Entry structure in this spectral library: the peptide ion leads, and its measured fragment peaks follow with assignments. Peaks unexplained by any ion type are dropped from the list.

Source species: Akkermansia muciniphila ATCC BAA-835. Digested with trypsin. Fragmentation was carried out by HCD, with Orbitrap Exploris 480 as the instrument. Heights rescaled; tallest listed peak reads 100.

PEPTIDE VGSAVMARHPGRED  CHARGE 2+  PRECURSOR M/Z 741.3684
<peaks>
1) peak 732.856 / 100 [parent-NH3(2+)]
2) peak 732.361 / 38 [parent-H2O(2+)]
3) peak 674.849 / 32 [b13(2+)]
4) peak 573.262 / 30 [y5]
5) peak 710.320 / 22 [y6]
6) peak 909.477 / 21 [b9]
7) peak 610.329 / 20 [b12(2+)]
8) peak 772.413 / 19 [b8]
9) peak 1051.474 / 16 [y9-NH3]
10) peak 920.431 / 12 [y8-NH3]
11) peak 315.165 / 10 [b4]
12) peak 556.238 / 7 [y5-NH3]
13) peak 849.409 / 6 [y7-NH3]
14) peak 683.331 / 6 [y13-NH3(2+)]
15) peak 297.157 / 5 [b4-H2O]
16) peak 129.102 / 5 [a2]
17) peak 692.315 / 5 [y6-H2O]
18) peak 1150.537 / 5 [y10-NH3]
19) peak 414.236 / 4 [b5]
20) peak 386.239 / 4 [a5]
21) peak 666.839 / 4 [b13-NH3(2+) 13C]
22) peak 244.129 / 4 [b3]
23) peak 892.444 / 4 [b9-NH3]
24) peak 666.336 / 4 [b13-NH3(2+)]
25) peak 654.815 / 4 [y12-NH3(2+)]
26) peak 663.324 / 3 [y12(2+)]
27) peak 693.306 / 3 [y6-NH3]
28) peak 287.172 / 3 [a4]
29) peak 602.316 / 3 [b12-NH3(2+) 13C]
30) peak 691.830 / 3 [y13(2+)]
31) peak 744.413 / 3 [a8]
32) peak 575.773 / 3 [y10-NH3(2+)]
33) peak 226.119 / 3 [b3-H2O]
34) peak 601.816 / 3 [b12-NH3(2+)]
35) peak 157.096 / 2 [b2]
36) peak 110.071 / 2 [Imm-H]
</peaks>
Match probability: 0.99

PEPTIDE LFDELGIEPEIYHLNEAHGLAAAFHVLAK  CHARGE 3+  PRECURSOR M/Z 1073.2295
<peaks>
1) peak 1151.114 / 100 [y21(2+)]
2) peak 1300.693 / 72 [y24(2+)]
3) peak 1215.636 / 52 [y22(2+)]
4) peak 505.230 / 48 [b4]
5) peak 376.187 / 32 [b3]
6) peak 1357.733 / 28 [y25(2+) 13C]
7) peak 233.165 / 26 [a2]
8) peak 1206.630 / 25 [y22-H2O(2+)]
9) peak 675.335 / 22 [b6]
10) peak 358.161 / 22 [int DEL]
11) peak 1272.181 / 17 [y23(2+)]
12) peak 245.077 / 16 [int DE]
13) peak 392.145 / 16 [int FDE]
14) peak 261.160 / 16 [b2]
15) peak 1357.237 / 16 [y25(2+)]
16) peak 477.234 / 15 [a4]
17) peak 1142.599 / 15 [y21-NH3(2+)]
18) peak 1097.648 / 15 [y11]
19) peak 981.521 / 14 [y18(2+)]
20) peak 120.081 / 14 [Imm-F]
21) peak 590.320 / 13 [a5]
22) peak 415.182 / 12 [int DELG]
23) peak 899.993 / 12 [y17(2+)]
24) peak 657.318 / 11 [b6-H2O]
25) peak 1292.180 / 10 [y24-NH3(2+)]
26) peak 917.469 / 10 [b8]
27) peak 618.314 / 10 [b5]
28) peak 331.234 / 10 [y3]
29) peak 567.362 / 10 [y5]
30) peak 1234.703 / 9 [y12]
31) peak 788.419 / 9 [b7]
32) peak 430.302 / 9 [y4]
33) peak 927.544 / 9 [y9]
34) peak 1479.263 / 8 [y27(2+)]
35) peak 647.340 / 8 [a6]
36) peak 1067.547 / 8 [parent-NH3(3+)]
37) peak 1038.066 / 8 [y19(2+)]
38) peak 760.425 / 7 [a7]
39) peak 110.071 / 7 [Imm-H]
40) peak 487.217 / 7 [b4-H2O]
41) peak 1548.826 / 7 [y15]
42) peak 856.506 / 7 [y8]
43) peak 413.239 / 7 [int ELGI]
</peaks>
Match probability: 0.99

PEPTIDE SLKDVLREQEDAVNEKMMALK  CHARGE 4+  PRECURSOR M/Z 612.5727
<peaks>
1) peak 129.102 / 100 [y1-H2O]
2) peak 173.128 / 75 [a2]
3) peak 749.721 / 49 [y19(3+)]
4) peak 707.023 / 47 [y18(3+)]
5) peak 562.792 / 31 [y19(4+) 13C]
6) peak 692.855 / 28 [b12(2+)]
7) peak 147.113 / 28 [y1]
8) peak 593.310 / 25 [y5]
9) peak 657.338 / 23 [b11(2+)]
10) peak 130.086 / 21 [y1-NH3]
11) peak 964.496 / 20 [y8]
12) peak 562.541 / 17 [y19(4+)]
13) peak 608.318 / 17 [parent-NH3(4+)]
14) peak 201.123 / 14 [b2]
15) peak 668.681 / 13 [y17(3+)]
16) peak 742.387 / 13 [b13(2+)]
17) peak 721.413 / 13 [y6]
18) peak 863.938 / 13 [b15(2+)]
19) peak 590.809 / 11 [b10-H2O(2+)]
20) peak 567.805 / 11 [y10(2+)]
21) peak 850.457 / 10 [y7]
22) peak 482.747 / 9 [y8(2+)]
23) peak 104.052 / 9 [Imm-M]
24) peak 444.241 / 9 [b4]
25) peak 799.402 / 8 [b14(2+)]
26) peak 102.055 / 7 [Imm-E]
27) peak 462.270 / 7 [y4]
28) peak 260.195 / 6 [y2]
29) peak 662.669 / 6 [b17(3+)]
</peaks>
Match probability: 0.99

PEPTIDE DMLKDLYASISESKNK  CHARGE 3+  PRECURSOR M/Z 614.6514
<peaks>
1) peak 692.357 / 100 [y6]
2) peak 129.102 / 67 [y1-H2O]
3) peak 136.076 / 46 [Imm-Y]
4) peak 716.361 / 32 [b6]
5) peak 892.471 / 27 [y8]
6) peak 879.426 / 23 [b7]
7) peak 147.113 / 21 [y1]
8) peak 605.325 / 20 [y5]
9) peak 805.443 / 19 [y7]
10) peak 476.285 / 19 [y4]
11) peak 219.080 / 18 [a2]
12) peak 1037.496 / 18 [b9]
13) peak 950.466 / 16 [b8]
14) peak 247.075 / 15 [b2]
15) peak 261.156 / 15 [y2]
16) peak 1019.483 / 14 [b9-H2O]
17) peak 963.504 / 14 [y9]
18) peak 346.682 / 14 [y6(2+)]
19) peak 608.650 / 13 [parent-H2O(3+)]
20) peak 741.896 / 12 [y13(2+)]
21) peak 576.308 / 11 [y15(3+)]
22) peak 403.223 / 9 [y7(2+)]
23) peak 798.442 / 9 [y14(2+)]
</peaks>
Match probability: 0.99